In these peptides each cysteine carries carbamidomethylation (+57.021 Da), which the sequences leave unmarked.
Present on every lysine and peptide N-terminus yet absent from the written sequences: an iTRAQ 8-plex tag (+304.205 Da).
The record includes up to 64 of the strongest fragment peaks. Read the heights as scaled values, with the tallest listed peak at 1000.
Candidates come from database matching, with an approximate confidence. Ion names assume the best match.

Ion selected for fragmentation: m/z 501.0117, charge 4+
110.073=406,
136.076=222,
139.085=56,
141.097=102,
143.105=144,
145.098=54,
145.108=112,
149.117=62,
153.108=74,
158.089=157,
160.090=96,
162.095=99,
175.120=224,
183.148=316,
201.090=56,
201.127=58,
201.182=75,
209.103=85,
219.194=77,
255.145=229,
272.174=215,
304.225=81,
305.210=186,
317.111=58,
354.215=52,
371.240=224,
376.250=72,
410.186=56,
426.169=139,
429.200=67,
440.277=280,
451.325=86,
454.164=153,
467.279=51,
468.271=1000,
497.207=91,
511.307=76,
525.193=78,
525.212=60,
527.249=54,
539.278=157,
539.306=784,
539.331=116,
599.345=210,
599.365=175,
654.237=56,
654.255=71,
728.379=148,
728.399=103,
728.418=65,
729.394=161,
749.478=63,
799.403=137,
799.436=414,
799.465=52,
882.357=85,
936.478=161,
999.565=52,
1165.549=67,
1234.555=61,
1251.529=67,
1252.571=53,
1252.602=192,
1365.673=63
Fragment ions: immonium H = 110.073, immonium Y = 136.076, y1-NH3 = 158.089, y1 = 175.120, internal-HA = 209.103, y2-NH3 = 255.145, y2 = 272.174, whole tag = 305.210, internal-SGGD = 317.111, y3-NH3 = 354.215, y3 = 371.240, internal-AEVE = 429.200, a1 = 440.277, b1 = 468.271, internal-PISGGD = 527.249, b2 = 539.306, y5 = 599.345, y6 = 728.399, y7 = 799.436, y8 = 936.478, y11 = 1165.549, y12 = 1252.602, y13 = 1365.673
Top hit: YAPISGGDHAEVEVPR
ID confidence: 0.99
Also possible: nothing close
Mods: only the fixed ones
Elemental formula: C81[13C]7H137N24[15N]O28
Backbone bonds with an ion: 12 of 15
From protein: Tenascin C (TNC, A0ABI7X4E5)
Position in protein: 927-942
Observed mass: 2000.018 Da
Order not shown by the fragments: G6-D8, V12-E13

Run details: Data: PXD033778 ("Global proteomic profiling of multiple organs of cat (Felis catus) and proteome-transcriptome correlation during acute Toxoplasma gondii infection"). The sample was obtained from Felis catus. The sample: time: 7 days post-infection. Protease: trypsin. Source instrument: TripleTOF 5600.